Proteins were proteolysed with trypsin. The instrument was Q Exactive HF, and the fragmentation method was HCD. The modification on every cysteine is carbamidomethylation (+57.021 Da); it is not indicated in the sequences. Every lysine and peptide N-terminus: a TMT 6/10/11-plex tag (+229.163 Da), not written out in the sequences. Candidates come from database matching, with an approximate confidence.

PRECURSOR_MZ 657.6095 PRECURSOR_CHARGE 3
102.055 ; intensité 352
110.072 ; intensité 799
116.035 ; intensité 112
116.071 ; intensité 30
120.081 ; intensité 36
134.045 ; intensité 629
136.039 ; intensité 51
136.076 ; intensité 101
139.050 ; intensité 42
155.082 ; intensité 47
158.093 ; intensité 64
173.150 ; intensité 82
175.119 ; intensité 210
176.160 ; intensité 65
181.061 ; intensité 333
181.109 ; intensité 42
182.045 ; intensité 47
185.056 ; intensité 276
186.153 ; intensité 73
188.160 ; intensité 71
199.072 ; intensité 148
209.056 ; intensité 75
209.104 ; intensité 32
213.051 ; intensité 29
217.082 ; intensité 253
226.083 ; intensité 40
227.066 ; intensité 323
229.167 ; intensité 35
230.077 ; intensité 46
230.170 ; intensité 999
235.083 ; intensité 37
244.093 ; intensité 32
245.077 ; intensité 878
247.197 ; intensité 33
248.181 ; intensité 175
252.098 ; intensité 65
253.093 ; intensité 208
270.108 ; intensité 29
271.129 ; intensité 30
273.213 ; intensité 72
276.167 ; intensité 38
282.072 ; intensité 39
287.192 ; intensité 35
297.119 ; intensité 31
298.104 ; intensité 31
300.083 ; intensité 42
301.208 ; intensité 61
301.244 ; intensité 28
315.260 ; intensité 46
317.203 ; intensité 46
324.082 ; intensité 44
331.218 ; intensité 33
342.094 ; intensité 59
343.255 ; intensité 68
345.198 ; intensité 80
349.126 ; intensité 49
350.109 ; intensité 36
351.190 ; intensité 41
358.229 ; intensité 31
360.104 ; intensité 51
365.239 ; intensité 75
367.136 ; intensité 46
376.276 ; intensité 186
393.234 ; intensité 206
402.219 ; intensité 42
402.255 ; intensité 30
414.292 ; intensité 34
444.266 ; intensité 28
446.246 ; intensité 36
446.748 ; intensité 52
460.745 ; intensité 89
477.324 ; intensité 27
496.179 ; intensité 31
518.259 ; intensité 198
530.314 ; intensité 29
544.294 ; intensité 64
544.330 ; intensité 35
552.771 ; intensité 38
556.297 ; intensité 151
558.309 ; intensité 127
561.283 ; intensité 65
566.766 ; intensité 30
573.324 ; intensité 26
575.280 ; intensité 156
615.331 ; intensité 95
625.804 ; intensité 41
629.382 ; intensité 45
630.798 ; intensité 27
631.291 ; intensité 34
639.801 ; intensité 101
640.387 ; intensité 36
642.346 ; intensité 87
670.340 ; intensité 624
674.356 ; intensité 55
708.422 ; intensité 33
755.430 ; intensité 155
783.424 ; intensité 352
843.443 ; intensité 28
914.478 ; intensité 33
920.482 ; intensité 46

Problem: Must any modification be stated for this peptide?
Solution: None to report.

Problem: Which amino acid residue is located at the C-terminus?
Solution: D, that is, aspartate.

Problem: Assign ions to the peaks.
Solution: [(102.055, "imm E"), (110.072, "imm H"), (116.035, "y1-H2O"), (134.045, "y1"), (136.076, "imm Y"), (226.083, "internal-NE-H2O"), (230.077, "internal-DN"), (230.170, "whole tag"), (244.093, "internal-NE"), (245.077, "y2-H2O"), (253.093, "internal-HD"), (360.104, "y3-H2O"), (365.239, "a1"), (367.136, "internal-HDN"), (393.234, "b1"), (460.745, "b5++"), (496.179, "internal-HDNE"), (518.259, "b6++"), (556.297, "b2"), (566.766, "b7-NH3++"), (575.280, "b7++"), (630.798, "b8-H2O++"), (631.291, "b8-NH3++"), (639.801, "b8++"), (642.346, "a3"), (670.340, "b3"), (755.430, "a4"), (783.424, "b4"), (920.482, "b5")]

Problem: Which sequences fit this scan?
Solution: YYNIHDNEADEDED, confident

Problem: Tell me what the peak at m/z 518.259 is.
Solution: mz=518.259; ion=b6++; description=the first 6 residues (YYNIHD), charge 2+

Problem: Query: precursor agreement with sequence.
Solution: Taking 657.6078 as the calculated m/z, the error equals +2.5 ppm.

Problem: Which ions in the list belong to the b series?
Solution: b1, b2, b3, b4, b5, b6, b7 and b8.

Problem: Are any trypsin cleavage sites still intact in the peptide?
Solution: None were missed.